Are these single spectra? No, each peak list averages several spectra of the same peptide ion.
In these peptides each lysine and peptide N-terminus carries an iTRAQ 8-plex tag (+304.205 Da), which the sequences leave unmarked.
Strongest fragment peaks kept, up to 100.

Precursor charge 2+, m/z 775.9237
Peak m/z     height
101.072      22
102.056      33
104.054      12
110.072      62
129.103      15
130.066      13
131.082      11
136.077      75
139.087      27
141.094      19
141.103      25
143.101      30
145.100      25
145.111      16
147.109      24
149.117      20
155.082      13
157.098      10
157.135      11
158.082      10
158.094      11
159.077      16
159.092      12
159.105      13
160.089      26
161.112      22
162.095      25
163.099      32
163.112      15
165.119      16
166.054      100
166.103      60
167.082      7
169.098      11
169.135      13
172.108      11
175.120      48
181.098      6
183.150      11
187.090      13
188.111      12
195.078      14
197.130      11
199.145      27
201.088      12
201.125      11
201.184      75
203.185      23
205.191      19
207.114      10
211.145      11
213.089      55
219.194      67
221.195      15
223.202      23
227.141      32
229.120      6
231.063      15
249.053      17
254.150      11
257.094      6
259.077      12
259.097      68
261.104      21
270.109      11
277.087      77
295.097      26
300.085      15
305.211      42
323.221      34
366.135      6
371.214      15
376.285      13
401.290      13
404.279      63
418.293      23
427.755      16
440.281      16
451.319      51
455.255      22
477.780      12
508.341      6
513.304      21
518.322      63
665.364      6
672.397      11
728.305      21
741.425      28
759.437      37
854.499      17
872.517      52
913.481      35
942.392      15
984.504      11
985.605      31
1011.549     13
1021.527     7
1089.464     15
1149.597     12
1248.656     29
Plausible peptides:
#1 VNPGSIILSAEM[+15.9949] (confidence 99%)
Modifications: oxidation on M12
Molecular formula: C60[13C]7H115N16[15N]O22S
Explained intensity: 26%
Cleavages seen: 9 of 11
Protein: Isocitrate dehydrogenase [NADP] (icd, P08200)
Protein positions: 351-362
Organism: Escherichia coli
Order not shown by the fragments: P3-G4, L8-S9
Identified fragments: 166.054 -> y_1, 277.087 -> y_2-H2O, 404.279 -> b_1, 518.322 -> b_2, 872.517 -> b_6, 305.211 -> intact tag, 759.437 -> b_5, 102.056 -> imm. E, 985.605 -> b_7, 741.425 -> b_5-H2O, 295.097 -> y_2, 854.499 -> b_6-H2O, 376.285 -> a_1, 104.054 -> imm. M, 672.397 -> b_4, 366.135 -> y_3

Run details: The sample is from Escherichia coli. Fragmented by HCD.